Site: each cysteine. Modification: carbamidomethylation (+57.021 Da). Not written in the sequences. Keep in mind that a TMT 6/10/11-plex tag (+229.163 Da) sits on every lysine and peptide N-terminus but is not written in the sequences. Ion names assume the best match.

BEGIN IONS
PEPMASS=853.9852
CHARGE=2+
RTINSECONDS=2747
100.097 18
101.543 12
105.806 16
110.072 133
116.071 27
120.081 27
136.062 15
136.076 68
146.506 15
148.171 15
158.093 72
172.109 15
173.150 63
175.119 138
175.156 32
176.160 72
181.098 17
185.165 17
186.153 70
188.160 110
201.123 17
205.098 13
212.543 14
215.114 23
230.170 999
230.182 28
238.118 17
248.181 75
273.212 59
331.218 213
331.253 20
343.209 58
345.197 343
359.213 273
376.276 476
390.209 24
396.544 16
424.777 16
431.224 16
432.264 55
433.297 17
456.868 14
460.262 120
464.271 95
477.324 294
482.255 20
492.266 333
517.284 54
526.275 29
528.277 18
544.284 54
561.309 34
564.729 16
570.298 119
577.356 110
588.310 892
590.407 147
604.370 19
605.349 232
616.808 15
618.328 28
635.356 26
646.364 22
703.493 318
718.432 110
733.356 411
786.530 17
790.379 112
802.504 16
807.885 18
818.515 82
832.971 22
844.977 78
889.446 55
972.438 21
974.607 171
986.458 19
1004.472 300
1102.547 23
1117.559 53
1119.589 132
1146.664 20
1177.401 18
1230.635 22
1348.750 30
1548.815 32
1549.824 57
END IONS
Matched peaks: y1 376.28, y2 477.32, y3 590.41, y4 703.49, y5 818.52, b1 331.22, b2 432.26, b6 790.38, b7 889.45, b8 1004.47, b9 1117.56, b10 1230.64, b8-H2O 986.46, precursor-H2O 2+ 844.98, intact tag 230.17
Putative peptide: TTGDGEVDLLTK (70%) or TTGDEGVDLLTK (25%)
Two adjacent residues could be the other way round.
Neutral mass: 1705.956 Da

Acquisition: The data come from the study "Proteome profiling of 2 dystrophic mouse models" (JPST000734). Sample origin: Mus musculus. For digestion, trypsin was used. MS2 spectra: HCD, acquired on Q Exactive.